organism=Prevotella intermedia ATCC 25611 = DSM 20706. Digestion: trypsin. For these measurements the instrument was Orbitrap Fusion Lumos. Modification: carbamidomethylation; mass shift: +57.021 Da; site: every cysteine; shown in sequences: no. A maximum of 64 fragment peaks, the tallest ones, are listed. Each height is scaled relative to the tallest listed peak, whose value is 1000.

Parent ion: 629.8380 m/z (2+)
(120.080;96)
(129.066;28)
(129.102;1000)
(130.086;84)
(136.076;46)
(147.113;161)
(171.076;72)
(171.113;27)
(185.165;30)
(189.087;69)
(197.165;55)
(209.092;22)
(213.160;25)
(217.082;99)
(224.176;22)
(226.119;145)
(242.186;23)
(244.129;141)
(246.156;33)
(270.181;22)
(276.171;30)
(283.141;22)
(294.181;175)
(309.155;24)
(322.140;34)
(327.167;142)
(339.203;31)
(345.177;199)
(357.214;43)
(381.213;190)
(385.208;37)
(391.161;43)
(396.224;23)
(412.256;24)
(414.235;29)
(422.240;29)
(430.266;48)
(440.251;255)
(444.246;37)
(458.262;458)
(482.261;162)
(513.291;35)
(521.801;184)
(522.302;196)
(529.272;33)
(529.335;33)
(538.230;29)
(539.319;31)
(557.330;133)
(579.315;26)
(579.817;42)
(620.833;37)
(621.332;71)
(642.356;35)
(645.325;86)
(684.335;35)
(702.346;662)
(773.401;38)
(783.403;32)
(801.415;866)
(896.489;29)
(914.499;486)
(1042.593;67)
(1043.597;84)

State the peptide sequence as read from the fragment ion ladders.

The 2+ precursor at m/z 629.8380 corresponds to a neutral mass of 1257.661 Da.

y ions in order from the C-terminus, measured from water plus a proton (19.018):
y1 147.113: +128.095 = K
y2 294.181: +147.068 = F
y3 381.213: +87.032 = S
y4 482.261: +101.048 = T
y5 645.325: +163.064 = Y
y6 702.346: +57.021 = G
y7 801.415: +99.069 = V
y8 914.499: +113.084 = L/I
y9 1042.593: +128.094 = K
The last y ion falls 216.08 short of MH+, which corresponds to possibly D + T, or E + S (order not shown)

Beginning at a proton (1.007), read the b ions from the N-terminus:
b2 217.082: +216.075 = possibly D + T, or E + S (order not shown)
b3 345.177: +128.095 = K
b4 458.262: +113.085 = L/I
b5 557.330: +99.068 = V

These steps get as far as [216.075]KLVGYTSFK, leaving the gaps open. Each L may be isoleucine.

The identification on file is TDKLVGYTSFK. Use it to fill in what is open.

216.075: TD, 216.075 by calculation
Total: 1257.661 Da calculated, 1257.661 Da from the precursor.

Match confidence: confident
Fragment matches:
m/z 147.113: y_1
m/z 294.181: y_2
m/z 381.213: y_3
m/z 482.261: y_4
m/z 645.325: y_5
m/z 702.346: y_6
m/z 801.415: y_7
m/z 914.499: y_8
m/z 1042.593: y_9
m/z 521.801: y_9^2
m/z 579.315: y_10^2
m/z 217.082: b_2
m/z 345.177: b_3
m/z 458.262: b_4
m/z 557.330: b_5
m/z 129.102: y_1-H2O
m/z 130.086: y_1-NH3
m/z 276.171: y_2-H2O
m/z 684.335: y_6-H2O
m/z 783.403: y_7-H2O
m/z 896.489: y_8-H2O
m/z 513.291: y_9-NH3^2
m/z 327.167: b_3-H2O
m/z 440.251: b_4-H2O
m/z 539.319: b_5-H2O
m/z 189.087: a_2
m/z 430.266: a_4
m/z 529.335: a_5
m/z 620.833: parent-H2O^2
m/z 185.165: internal LV-CO
m/z 213.160: internal LV
m/z 242.186: internal KL
m/z 244.129: internal DK
m/z 270.181: internal LVG
m/z 322.140: internal GYT
m/z 357.214: internal DKL
m/z 120.080: immonium F
m/z 136.076: immonium Y
m/z 522.302: y_9^2 M+1
m/z 1043.597: y_9 M+1